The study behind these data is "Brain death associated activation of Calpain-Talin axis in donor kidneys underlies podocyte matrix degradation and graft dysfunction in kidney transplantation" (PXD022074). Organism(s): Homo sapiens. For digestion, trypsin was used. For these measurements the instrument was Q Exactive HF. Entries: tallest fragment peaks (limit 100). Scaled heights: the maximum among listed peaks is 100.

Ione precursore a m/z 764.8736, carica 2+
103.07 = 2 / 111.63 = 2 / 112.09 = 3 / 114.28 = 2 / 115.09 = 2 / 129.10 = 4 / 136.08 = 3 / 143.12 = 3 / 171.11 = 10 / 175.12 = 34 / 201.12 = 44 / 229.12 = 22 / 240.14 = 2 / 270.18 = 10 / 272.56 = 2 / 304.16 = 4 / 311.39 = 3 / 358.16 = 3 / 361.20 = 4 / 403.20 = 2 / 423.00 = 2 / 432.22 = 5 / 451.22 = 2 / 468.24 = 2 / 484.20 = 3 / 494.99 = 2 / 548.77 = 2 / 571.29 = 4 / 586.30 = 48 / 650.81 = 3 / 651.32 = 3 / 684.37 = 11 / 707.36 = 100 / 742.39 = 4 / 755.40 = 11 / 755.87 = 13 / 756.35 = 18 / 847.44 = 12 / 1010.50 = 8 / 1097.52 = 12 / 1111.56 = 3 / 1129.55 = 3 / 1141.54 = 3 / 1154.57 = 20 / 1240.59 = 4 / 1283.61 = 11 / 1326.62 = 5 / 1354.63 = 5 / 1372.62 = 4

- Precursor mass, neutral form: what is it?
  With 1.00728 as the proton mass, (m/z − 1.00728) × 2 = 1527.733 Da.

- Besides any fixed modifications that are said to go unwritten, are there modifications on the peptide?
  None.

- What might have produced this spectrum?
  DLEGSYYLRQER (near certain, 99%)

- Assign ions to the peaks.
  112.09 imm. R-NH3
136.08 imm. Y
175.12 y1
201.12 a2
229.12 b2
304.16 y2
358.16 b3
432.22 y3
484.20 b5-H2O
571.29 y4-NH3
586.30 y9++
650.81 y10++
684.37 y5-NH3
707.36 y11++
755.87 prec-H2O++
756.35 prec-NH3++
847.44 y6-NH3
1010.50 y7-NH3
1097.52 b9
1283.61 y10-NH3
1326.62 a11
1354.63 b11